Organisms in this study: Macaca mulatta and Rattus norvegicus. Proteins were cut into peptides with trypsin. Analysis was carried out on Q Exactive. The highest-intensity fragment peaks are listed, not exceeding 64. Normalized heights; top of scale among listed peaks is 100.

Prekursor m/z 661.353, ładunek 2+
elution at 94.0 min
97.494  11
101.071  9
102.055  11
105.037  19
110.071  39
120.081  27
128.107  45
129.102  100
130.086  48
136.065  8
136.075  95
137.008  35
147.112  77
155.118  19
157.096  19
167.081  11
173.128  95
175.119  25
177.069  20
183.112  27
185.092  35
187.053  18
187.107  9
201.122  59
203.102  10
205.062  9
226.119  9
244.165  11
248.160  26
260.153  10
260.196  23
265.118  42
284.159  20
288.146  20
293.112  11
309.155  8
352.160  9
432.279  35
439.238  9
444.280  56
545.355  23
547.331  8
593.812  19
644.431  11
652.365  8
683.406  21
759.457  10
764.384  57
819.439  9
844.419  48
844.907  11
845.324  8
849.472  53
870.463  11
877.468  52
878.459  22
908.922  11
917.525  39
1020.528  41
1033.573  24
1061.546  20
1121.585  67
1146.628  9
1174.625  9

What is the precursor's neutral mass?
1320.691 Da, i.e. (m/z − 1.00728) × 2.

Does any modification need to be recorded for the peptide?
No, none to report.

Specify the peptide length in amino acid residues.
The peptide is 13 residues long.

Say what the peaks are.
147.112: y1 +K, 248.160: y2 +T, 432.279: y4 +AL, 644.431: y6 +VI, 759.457: y7 +D, 917.525: y9 +GT, 1020.528: y10 +C, 1121.585: y11 +T, 201.122: b2 +VT, 129.102: y1-H2O, 130.086: y1-NH3, 183.112: b2-H2O, 284.159: b3-H2O, 173.128: a2

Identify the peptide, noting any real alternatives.
VTTCGTDVIALTK, probability 99%

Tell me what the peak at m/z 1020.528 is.
The ion y10 accounts for m/z 1020.528: the last 10 residues (CGTDVIALTK), charge 1+.

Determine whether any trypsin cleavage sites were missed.
There are none.

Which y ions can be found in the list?
y1, y2, y4, y6, y7, y9, y10 and y11.